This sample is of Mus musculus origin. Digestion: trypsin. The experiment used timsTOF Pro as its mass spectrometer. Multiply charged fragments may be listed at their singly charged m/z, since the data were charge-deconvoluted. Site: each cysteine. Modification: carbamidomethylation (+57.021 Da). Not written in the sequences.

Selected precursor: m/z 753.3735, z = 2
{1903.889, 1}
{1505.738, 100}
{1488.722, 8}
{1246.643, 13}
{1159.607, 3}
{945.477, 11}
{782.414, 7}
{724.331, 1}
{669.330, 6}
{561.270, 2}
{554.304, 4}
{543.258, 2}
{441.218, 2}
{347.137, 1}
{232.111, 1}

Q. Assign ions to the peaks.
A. 232.111 a2, 347.137 b3, 441.218 y3, 543.258 b4-H2O, 554.304 y4, 561.270 b4, 669.330 y5, 724.331 b5, 782.414 y6, 945.477 y7, 1159.607 y8, 1246.643 y9, 1505.738 precursor

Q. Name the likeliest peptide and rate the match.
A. CVSK[+86.0368]YLDIHER
Est. probability: 90%

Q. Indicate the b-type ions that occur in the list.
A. b3, b4 and b5.

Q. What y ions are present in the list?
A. y3, y4, y5, y6, y7, y8 and y9.

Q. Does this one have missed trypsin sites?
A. No missed sites.

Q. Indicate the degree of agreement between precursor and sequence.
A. With a calculated m/z of 753.3745, the error comes to -1.3 ppm.